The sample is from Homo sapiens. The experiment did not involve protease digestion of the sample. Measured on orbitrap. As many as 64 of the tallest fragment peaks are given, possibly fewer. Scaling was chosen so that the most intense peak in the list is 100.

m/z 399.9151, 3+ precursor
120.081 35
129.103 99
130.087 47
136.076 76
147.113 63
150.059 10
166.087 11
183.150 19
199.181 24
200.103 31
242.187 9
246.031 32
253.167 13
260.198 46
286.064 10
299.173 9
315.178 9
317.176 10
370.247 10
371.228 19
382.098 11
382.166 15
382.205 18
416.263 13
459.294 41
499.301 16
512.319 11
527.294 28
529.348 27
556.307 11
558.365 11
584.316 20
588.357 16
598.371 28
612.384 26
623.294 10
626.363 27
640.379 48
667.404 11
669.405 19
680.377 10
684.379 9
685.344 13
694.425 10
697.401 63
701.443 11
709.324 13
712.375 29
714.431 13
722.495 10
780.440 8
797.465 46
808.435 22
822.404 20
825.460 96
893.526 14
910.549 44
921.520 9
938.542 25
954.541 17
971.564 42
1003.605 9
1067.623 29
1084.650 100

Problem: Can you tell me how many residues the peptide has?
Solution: Residue count: 10.

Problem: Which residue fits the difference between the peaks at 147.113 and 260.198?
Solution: The gap equals 113.085 and corresponds to leucine or isoleucine (L/I), which has a residue mass of 113.084.

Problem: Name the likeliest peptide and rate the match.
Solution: LLREQVAQLK (near certain)

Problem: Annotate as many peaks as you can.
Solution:
129.10	y1-H2O
130.09	y1-NH3
147.11	y1
199.18	a2
242.19	y2-H2O
260.20	y2
299.17	internal-QVA
370.25	y3-H2O
371.23	y3-NH3
459.29	y4
512.32	b4
527.29	internal-LREQ
558.37	y5
612.38	a5
640.38	b5
910.55	a8
921.52	b8-NH3
938.54	b8
954.54	y8-NH3
971.56	y8
1067.62	y9-NH3
1084.65	y9

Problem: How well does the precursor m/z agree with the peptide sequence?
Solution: The theoretical value, m/z 399.9153, yields a relative error of -0.5 ppm.

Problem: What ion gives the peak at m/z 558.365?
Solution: Ion y5 is the peak at m/z 558.365: the last 5 residues (VAQLK), charge 1+.